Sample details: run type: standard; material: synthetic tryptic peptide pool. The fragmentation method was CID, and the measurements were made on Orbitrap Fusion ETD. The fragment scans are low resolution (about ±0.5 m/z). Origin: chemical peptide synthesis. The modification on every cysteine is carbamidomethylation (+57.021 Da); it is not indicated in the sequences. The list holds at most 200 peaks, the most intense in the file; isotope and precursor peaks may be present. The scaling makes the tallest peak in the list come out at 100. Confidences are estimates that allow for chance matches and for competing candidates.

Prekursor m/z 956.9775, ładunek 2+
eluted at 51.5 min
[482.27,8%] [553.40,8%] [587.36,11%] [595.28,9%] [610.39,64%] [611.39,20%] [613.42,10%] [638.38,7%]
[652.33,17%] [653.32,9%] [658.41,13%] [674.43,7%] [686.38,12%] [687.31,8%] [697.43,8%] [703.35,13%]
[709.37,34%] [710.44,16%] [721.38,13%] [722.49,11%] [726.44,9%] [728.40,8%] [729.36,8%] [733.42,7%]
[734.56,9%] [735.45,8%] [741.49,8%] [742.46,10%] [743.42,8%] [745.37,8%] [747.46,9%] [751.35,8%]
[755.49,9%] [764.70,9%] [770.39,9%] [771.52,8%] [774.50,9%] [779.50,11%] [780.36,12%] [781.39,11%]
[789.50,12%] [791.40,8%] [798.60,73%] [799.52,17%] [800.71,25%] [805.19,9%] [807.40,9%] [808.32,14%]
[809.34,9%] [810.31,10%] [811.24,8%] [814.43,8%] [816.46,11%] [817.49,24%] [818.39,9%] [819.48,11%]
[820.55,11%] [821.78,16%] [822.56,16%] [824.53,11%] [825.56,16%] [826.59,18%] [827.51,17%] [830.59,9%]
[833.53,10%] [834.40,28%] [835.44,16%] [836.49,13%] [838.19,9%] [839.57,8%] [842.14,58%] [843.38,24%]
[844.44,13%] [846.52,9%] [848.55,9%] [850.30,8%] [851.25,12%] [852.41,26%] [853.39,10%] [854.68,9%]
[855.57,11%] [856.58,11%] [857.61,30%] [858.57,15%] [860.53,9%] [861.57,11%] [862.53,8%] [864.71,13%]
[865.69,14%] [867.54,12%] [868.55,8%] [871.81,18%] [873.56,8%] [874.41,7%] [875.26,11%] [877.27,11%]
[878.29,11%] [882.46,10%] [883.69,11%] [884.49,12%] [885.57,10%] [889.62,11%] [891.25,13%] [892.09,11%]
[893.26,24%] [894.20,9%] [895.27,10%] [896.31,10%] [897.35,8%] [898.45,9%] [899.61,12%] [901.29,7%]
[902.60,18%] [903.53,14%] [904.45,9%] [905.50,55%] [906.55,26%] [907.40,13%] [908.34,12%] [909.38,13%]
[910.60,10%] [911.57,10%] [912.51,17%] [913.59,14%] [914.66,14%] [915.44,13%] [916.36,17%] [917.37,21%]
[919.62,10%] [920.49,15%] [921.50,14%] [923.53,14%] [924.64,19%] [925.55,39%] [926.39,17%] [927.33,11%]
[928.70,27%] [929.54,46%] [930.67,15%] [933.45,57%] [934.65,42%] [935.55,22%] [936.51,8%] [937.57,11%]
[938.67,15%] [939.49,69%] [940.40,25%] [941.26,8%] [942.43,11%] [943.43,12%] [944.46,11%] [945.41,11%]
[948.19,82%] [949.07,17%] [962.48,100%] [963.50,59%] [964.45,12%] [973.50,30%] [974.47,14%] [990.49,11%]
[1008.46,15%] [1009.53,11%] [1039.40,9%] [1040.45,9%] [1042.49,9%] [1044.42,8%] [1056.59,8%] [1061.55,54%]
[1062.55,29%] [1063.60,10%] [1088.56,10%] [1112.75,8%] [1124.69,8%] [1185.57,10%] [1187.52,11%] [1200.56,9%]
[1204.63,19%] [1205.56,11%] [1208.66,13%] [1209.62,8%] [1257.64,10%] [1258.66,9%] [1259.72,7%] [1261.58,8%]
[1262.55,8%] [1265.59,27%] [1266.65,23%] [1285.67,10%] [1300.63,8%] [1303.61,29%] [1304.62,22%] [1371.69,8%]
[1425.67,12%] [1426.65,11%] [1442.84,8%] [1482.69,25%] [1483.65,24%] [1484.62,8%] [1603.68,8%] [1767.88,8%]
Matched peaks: 610.39 y5, 709.37 y6 +V, 808.32 y7 +V, 905.50 y8 +P, 962.48 y9 +G, 1061.55 y10 +V, 1208.66 y11 +F, 1265.59 y12 +G, 1425.67 y13 +C, 1482.69 y14 +G, 798.60 y15^2 +L, 842.14 y16^2 +S, 852.41 b8, 1008.46 b10 +VG, 1204.63 b12 +PV, 1303.61 b13 +V, 1603.68 b16 +GGW, 791.40 y7-NH3, 834.40 b8-H2O, 933.45 b9-H2O, 1285.67 b13-H2O, 948.19 precursor-H2O^2, 611.39 y5 M+1, 710.44 y6 M+1, 809.34 y7 M+1, 835.44 b8-H2O M+1, 853.39 b8 M+1, 906.55 y8 M+1, 934.65 b9-H2O M+1, 963.50 y9 M+1, 1009.53 b10 M+1, 1062.55 y10 M+1, 1205.56 b12 M+1, 1209.62 y11 M+1, 1266.65 y12 M+1, 1304.62 b13 M+1, 1426.65 y13 M+1, 1483.65 y14 M+1
ID: MVSLGCGFVGPVVGGWYK
Certainty: 99%
PTMs: only the fixed ones | Elemental formula: C89H133N21O22S2 | Precursor mass error: +1.5 ppm | Cleavages seen: 13 of 17 | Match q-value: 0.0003 | Neutral mass: 1911.940 Da | Specificity: one end was not made by the enzyme | Order not fixed by the main ion series: M1-V2, G14-W16, Y17-K18